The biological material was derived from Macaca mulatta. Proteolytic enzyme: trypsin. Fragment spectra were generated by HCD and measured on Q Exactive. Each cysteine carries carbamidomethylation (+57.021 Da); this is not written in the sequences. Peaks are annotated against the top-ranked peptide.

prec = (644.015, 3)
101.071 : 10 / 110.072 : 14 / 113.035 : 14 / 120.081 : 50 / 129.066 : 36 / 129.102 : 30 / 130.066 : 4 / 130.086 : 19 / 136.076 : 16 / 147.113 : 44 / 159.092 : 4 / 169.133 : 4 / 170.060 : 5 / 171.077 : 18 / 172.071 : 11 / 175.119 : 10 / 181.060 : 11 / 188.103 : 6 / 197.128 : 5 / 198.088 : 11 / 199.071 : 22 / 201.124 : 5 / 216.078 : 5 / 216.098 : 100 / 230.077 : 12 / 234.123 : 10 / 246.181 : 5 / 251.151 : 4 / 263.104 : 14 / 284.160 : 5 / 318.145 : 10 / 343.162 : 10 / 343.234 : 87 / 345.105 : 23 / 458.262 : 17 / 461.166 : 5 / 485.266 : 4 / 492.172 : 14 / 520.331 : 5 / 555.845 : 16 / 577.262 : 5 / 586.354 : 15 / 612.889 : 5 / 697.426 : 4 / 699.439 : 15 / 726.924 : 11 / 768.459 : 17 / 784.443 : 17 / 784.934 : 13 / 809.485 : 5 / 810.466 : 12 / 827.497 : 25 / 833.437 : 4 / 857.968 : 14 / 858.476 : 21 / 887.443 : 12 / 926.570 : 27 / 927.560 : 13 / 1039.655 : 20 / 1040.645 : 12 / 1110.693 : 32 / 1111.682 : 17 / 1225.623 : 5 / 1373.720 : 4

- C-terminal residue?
  Lysine, i.e. K.

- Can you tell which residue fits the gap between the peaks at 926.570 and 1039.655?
  The gap amounts to 113.085; the matching residue is leucine or isoleucine (L/I) at residue mass 113.084.

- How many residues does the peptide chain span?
  Its length is 17 residues.

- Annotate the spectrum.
  - y1 +K, 147.11
- y2 +V, 246.18
- y3 +P, 343.23
- y4 +D, 458.26
- y5 +K, 586.35
- y6 +L, 699.44
- y7 +Q, 827.50
- y8 +V, 926.57
- y9 +L, 1039.66
- y9^2+, 520.33
- y10 +A, 1110.69
- y10^2+, 555.85
- y13^2+ +NDI, 726.92
- y14^2+ +D, 784.44
- y15^2+ +F, 857.97
- b2 +TN, 216.10
- y1-H2O, 129.10
- y1-NH3, 130.09
- y7-H2O, 809.49
- y7-NH3, 810.47
- b2-H2O, 198.09
- b2-NH3, 199.07
- b4-NH3, 461.17
- a2, 188.10
- int. PV-CO, 169.13
- int. PV, 197.13
- int. DN, 230.08
- int. FD, 263.10
- int. NDI, 343.16
- int. DND, 345.11
- int. FDND, 492.17
- Q immonium, 101.07
- F immonium, 120.08
- y15^2+ isotope, 858.48

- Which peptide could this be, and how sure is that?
  - TNFDNDIALVQLKDPVK - high, 99%